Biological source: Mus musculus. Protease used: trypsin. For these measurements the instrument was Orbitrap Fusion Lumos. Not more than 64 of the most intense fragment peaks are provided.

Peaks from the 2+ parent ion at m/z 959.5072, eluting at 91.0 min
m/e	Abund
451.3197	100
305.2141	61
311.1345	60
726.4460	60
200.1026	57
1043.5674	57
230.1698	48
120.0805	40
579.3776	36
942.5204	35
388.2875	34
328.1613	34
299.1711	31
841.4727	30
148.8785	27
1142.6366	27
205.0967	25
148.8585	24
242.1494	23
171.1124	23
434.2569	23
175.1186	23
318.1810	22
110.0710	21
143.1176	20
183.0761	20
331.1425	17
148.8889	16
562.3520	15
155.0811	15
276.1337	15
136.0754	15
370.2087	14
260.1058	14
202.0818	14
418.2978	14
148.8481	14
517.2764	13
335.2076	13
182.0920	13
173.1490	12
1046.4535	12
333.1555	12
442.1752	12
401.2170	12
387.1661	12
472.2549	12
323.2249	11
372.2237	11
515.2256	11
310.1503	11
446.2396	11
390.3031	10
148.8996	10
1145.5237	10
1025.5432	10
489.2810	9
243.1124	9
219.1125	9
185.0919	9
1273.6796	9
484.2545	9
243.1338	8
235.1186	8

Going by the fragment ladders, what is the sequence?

At charge 2+, a precursor m/z of 959.5072 gives a neutral mass of 1917.000 Da.

y fragments, read from the C-terminus, starting with one water and one proton (19.018):
y1 451.3197: +432.3019 = K(+304.21)
y2 579.3776: +128.0579 = Q
y3 726.4460: +147.0684 = F
y4 841.4727: +115.0267 = D
y5 942.5204: +101.0477 = T
y6 1043.5674: +101.0470 = T
y7 1142.6366: +99.0692 = V
y8 1273.6796: +131.0430 = M
Taking the last y ion from MH+ leaves 644.33 = a gap of unknown composition

b ladder (N-terminus first), start = proton (1.007):
b2 205.0967: +204.0894 = a gap that could be F + G
b3 318.1810: +113.0843 = L/I
b4 446.2396: +128.0586 = Q
b5 517.2764: +71.0368 = A

The complement of y 1273.6796 lies 128.06 from b 517.2764: Q

What the steps support is {204.0894}LQAQMVTTDFQK(+304.21); they leave the rest open. I and L are not distinguished.

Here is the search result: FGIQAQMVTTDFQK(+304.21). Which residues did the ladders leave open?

204.0894 = FG (calculated 204.090)
Calculated mass 1916.999 Da; observed 1917.000 Da.

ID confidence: 0.99
Annotation: 451.3197 is y1+ +K(+304.21), 579.3776 is y2+ +Q, 726.4460 is y3+ +F, 841.4727 is y4+ +D, 942.5204 is y5+ +T, 1043.5674 is y6+ +T, 1142.6366 is y7+ +V, 1273.6796 is y8+ +M, 205.0967 is b2+ +FG, 318.1810 is b3+ +I, 446.2396 is b4+ +Q, 517.2764 is b5+ +A, 562.3520 is y2-NH3+, 489.2810 is a5+, 299.1711 is internal GIQ, 328.1613 is internal QAQ, 331.1425 is internal AQM, 370.2087 is internal GIQA, 120.0805 is imm(F), 305.2141 is tag ion